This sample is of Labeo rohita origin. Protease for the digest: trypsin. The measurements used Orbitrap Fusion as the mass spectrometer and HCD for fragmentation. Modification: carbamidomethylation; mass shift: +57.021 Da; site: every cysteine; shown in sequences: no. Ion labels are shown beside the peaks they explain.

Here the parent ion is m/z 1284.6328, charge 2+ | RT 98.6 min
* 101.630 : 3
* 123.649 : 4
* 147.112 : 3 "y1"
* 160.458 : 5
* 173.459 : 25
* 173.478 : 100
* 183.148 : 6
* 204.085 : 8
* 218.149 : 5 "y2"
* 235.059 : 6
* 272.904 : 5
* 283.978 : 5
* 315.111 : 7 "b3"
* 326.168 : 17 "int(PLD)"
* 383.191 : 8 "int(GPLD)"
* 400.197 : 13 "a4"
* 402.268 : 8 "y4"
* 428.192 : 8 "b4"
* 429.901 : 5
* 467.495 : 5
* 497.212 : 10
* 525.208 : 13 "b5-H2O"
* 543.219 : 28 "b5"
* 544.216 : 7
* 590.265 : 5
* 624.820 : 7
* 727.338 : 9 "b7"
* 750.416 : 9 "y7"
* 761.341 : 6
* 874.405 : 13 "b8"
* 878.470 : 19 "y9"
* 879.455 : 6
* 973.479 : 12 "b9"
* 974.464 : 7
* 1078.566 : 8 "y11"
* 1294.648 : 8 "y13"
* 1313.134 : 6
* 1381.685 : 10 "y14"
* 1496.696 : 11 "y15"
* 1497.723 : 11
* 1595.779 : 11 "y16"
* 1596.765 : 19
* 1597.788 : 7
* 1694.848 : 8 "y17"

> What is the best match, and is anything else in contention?
1. CGPLDIAFVVDSSESIGASNFAIAK | 99%

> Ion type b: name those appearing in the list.
b3, b4, b5, b7, b8 and b9.